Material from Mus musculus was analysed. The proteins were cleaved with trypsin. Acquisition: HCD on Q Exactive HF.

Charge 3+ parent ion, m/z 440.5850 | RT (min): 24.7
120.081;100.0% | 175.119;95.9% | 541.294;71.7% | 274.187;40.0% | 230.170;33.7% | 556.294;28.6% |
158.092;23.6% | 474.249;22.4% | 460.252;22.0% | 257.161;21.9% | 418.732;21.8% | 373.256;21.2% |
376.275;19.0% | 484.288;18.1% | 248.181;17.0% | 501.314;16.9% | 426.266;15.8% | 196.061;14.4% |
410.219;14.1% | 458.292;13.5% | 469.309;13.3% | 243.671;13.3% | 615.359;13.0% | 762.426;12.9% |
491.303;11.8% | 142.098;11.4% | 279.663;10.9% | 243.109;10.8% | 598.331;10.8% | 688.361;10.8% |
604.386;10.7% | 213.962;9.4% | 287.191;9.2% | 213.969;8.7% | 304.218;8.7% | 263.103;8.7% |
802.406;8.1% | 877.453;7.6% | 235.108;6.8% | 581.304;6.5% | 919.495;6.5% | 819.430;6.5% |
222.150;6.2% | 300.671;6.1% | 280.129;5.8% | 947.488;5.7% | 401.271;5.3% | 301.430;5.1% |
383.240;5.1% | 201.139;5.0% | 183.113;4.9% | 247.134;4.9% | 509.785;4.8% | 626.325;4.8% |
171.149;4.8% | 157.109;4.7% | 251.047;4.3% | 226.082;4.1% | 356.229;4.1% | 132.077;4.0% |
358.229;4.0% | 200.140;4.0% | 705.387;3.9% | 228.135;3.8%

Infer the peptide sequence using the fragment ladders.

Precursor neutral mass is 1318.733 Da (m/z 440.5850, charge state 3+).

y ladder, read from the C-terminal end, beginning with water plus a proton (19.018):
y1 175.119: +156.101 = R
y2 274.187: +99.068 = V
y3 373.256: +99.069 = V
y4 501.314: +128.058 = Q
y5 615.359: +114.045 = N
y6 762.426: +147.067 = F
y7 877.453: +115.027 = D
Going from the last y ion to the whole peptide (MH+): 442.29 = maybe G + R, or N + V, after taking off the terminal +229.16; order not shown

b ladder, starting at 1.007 for a proton, read from the N-terminus:
b1 287.191: +286.184 = G with the terminal +229.16
b ion 705.387: +418.196 = a gap of unknown composition
b ion 819.430: +114.043 = N
b ion 947.488: +128.058 = Q
From the end of the b ladder to the whole peptide (MH+, less water): 354.24 = a gap of unknown composition

Across the two ladders, b 287.191 to the complement of y 877.453: 156.10 = R

matched_peptide = [+229.1629]-GRDFNQVVR; calculated_mass = 1318.731 Da.

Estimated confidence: 0.99
Marked peaks: 120.081 (Imm-F); 175.119 (y1); 541.294 (b3-NH3); 274.187 (y2); 230.170 (tag ion); 158.092 (y1-NH3); 474.249 (b6 2+); 257.161 (y2-NH3); 373.256 (y3); 484.288 (y4-NH3); 501.314 (y4); 426.266 (b2-NH3); 410.219 (b5 2+); 615.359 (y5); 762.426 (y6); 279.663 (b3 2+); 243.109 (NQ internal); 598.331 (y5-NH3); 688.361 (b4-NH3); 287.191 (b1); 263.103 (DF internal); 802.406 (b5-NH3); 877.453 (y7); 235.108 (DF-CO internal); 919.495 (a6); 819.430 (b5); 222.150 (b2 2+); 947.488 (b6); 157.109 (y1-H2O); 356.229 (y3-NH3); 200.140 (QV-CO internal); 705.387 (b4); 228.135 (QV internal)